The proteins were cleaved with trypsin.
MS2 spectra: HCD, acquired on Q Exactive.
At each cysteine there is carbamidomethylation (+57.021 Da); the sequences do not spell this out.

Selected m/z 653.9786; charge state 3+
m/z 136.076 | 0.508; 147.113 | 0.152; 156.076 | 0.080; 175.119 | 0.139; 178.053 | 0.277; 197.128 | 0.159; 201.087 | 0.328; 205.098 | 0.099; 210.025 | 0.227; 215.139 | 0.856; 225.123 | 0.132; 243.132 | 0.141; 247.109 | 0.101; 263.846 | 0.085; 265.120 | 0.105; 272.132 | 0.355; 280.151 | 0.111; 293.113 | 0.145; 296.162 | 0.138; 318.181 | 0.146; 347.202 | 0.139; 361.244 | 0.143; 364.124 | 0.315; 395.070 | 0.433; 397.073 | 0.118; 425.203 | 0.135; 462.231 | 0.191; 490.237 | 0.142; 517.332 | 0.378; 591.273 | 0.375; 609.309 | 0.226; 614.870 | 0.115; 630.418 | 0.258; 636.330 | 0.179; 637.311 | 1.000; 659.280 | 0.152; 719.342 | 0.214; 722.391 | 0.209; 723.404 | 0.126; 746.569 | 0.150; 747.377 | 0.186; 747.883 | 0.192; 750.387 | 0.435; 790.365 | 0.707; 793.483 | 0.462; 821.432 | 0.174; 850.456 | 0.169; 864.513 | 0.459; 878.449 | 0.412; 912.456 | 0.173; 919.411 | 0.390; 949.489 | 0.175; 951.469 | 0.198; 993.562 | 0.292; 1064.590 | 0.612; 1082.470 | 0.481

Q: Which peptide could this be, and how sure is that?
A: RN(+0.98)FAFIQYEAQEDATR
Match confidence: 0.98

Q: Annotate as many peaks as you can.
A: [(136.076, "immonium Y"), (175.119, "y1"), (272.132, "b2"), (347.202, "y3"), (462.231, "y4"), (490.237, "b4"), (591.273, "y5"), (609.309, "a5"), (637.311, "b5"), (719.342, "y6"), (722.391, "a6"), (750.387, "b6"), (790.365, "y7"), (850.456, "a7"), (878.449, "b7"), (919.411, "y8"), (1082.470, "y9")]